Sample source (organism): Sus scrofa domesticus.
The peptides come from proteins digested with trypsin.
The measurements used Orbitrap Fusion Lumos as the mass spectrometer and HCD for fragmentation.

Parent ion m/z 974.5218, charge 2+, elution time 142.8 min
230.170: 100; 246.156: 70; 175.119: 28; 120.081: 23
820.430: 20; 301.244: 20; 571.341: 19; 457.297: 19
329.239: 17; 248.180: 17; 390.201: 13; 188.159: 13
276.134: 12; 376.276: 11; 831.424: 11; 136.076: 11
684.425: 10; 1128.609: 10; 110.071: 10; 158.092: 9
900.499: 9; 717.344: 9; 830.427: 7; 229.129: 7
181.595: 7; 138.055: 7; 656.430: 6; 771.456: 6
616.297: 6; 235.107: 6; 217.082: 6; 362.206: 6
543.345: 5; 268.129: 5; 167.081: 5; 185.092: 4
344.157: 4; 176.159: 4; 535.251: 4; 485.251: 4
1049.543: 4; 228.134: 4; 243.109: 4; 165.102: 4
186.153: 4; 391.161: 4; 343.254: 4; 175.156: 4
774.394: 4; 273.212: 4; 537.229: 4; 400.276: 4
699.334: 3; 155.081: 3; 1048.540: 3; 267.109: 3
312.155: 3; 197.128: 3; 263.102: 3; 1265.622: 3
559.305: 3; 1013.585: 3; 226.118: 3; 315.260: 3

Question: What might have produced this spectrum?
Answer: (+229.16)-VQNLSELDFQLADAR (prob. 99%)

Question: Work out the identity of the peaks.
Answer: 120.081 -> F immonium, 158.092 -> y_1-NH3, 175.119 -> y_1, 217.082 -> SE internal, 228.134 -> NL internal, 229.129 -> y_2-NH3, 230.170 -> whole tag, 235.107 -> DF-CO internal, 243.109 -> QN internal, 246.156 -> y_2, 263.102 -> DF internal, 276.134 -> FQ internal, 301.244 -> a_1, 329.239 -> b_1, 344.157 -> y_3-NH3, 391.161 -> DFQ internal, 457.297 -> b_2, 543.345 -> a_3, 571.341 -> b_3, 656.430 -> a_4, 684.425 -> b_4, 771.456 -> b_5, 820.430 -> y_7, 900.499 -> b_6, 1013.585 -> b_7, 1048.540 -> y_9, 1049.543 -> y_9 iso1, 1128.609 -> b_8

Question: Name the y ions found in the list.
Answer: y1, y2, y7 and y9.

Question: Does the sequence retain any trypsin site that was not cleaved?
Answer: None were missed.

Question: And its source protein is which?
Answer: Trafficking protein particle complex subunit 10 (TRAPPC10, A0A8D1JD61), residues 964 to 978; it is shared, with other genes numbering 13.

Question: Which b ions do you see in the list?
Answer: b1, b2, b3, b4, b5, b6, b7 and b8.